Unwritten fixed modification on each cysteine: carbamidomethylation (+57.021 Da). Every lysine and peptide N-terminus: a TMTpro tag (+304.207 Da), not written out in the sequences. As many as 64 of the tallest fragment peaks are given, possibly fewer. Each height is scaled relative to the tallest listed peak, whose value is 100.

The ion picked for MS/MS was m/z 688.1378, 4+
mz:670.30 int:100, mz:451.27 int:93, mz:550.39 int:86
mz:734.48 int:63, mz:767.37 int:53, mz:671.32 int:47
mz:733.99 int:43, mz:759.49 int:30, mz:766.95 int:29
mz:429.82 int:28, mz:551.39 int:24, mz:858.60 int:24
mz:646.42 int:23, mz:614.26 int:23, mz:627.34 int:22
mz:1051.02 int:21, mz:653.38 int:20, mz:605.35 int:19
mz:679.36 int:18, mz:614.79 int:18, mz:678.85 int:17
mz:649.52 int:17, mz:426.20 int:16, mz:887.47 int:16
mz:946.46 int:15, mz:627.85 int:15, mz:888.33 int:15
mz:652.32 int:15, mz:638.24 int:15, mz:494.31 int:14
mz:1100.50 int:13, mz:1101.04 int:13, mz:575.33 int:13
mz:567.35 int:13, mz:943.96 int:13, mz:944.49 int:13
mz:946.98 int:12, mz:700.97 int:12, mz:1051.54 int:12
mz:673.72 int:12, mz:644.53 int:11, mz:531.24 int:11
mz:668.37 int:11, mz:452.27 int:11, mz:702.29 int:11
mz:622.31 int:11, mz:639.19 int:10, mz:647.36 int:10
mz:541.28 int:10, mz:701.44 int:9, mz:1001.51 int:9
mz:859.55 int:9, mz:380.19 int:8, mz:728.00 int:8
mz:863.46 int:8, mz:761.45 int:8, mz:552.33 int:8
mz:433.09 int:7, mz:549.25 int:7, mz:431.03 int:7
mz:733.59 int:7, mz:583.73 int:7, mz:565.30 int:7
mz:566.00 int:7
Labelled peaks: y(1) (451.27), y(2) (550.39), b(4) (759.49), y(11)²⁺ or b(11)²⁺ (766.95), y(2) M+1 (551.39), b(5) (858.60), b(3) (646.42), b(16)²⁺ (1051.02), y(3) (649.52), b(13)²⁺ (887.47), y(14)²⁺ (946.46), b(17)²⁺ (1100.50), b(14)²⁺ (943.96), y(1) M+1 (452.27), b(10)²⁺ (702.29), b(3) M+1 (647.36), b(15)²⁺ (1001.51), b(5) M+1 (859.55), y(5) (863.46)
Top candidate: IEVLVEDDDAEQLIDVVVK
Reliability: 0.99
Modified residues: only the fixed ones; Intensity explained: 36%; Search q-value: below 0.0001; Precursor neutral mass: 2748.522 Da; Stretches of unproven order: I1-V3, E6-A10, E11-L13

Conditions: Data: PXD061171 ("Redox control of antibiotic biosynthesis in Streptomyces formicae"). The sample was sourced from Streptomyces formicae. Recorded for this sample: material: whole-cell biomass; medium: SFM agar; time: 5 days growth. Digest: trypsin. Fragmentation: CID; instrument: Orbitrap Eclipse. Low-resolution MS/MS; allow 0.5 m/z on fragment masses.